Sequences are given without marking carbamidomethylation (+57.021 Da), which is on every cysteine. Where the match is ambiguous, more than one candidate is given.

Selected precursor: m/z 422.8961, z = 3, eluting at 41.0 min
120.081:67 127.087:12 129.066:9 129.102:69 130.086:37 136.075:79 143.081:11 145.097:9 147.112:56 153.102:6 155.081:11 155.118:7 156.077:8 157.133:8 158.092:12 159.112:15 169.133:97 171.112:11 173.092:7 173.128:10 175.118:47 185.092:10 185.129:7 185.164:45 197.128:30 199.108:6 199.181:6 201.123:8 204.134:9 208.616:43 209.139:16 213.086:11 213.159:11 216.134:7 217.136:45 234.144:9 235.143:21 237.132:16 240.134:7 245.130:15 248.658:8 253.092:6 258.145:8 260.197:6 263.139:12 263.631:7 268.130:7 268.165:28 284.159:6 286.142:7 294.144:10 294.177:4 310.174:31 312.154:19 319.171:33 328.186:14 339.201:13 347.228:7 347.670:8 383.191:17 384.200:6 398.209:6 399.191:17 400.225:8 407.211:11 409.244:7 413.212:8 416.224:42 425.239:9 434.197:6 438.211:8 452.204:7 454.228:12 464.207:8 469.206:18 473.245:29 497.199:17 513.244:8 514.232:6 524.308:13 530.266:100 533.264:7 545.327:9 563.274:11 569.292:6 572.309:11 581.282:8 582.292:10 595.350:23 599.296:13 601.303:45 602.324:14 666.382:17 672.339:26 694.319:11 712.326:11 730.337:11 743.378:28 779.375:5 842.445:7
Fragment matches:
175.118 → y_1 +R
319.171 → y_3 +GS
416.224 → y_4 +P
208.616 → y_4^2
473.245 → y_5 +G
530.266 → y_6 +G
601.303 → y_7 +A
672.339 → y_8 +A
743.378 → y_9 +A
842.445 → y_10 +V
213.159 → b_2 +LV
328.186 → b_3 +D
425.239 → b_4 +P
524.308 → b_5 +V
666.382 → b_7 +AA
158.092 → y_1-NH3
513.244 → y_6-NH3
413.212 → y_10-NH3^2
310.174 → b_3-H2O
185.164 → a_2
268.165 → int. PVA
312.154 → int. VDP
339.201 → int. PVAA
383.191 → int. DPVA
Potential peptides:
1. LVDPVAAAGGPGSR, probability 99%
Modified residues: none
Monoisotopic mass: 1265.6728 Da
Bond coverage: 11 of 13
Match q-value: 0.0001
From protein: CD2 antigen cytoplasmic tail-binding protein 2 (Cd2bp2, Q9CWK3)
Species: Mus musculus
Observed mass: 1265.666 Da
Order not shown by the fragments: L1-V2, G12-S13

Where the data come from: The sample derives from Mus musculus. Experimental condition: material: male germ cells; fraction: fraction 3. The protease used was trypsin. Instrument and fragmentation method: Q Exactive HF, HCD.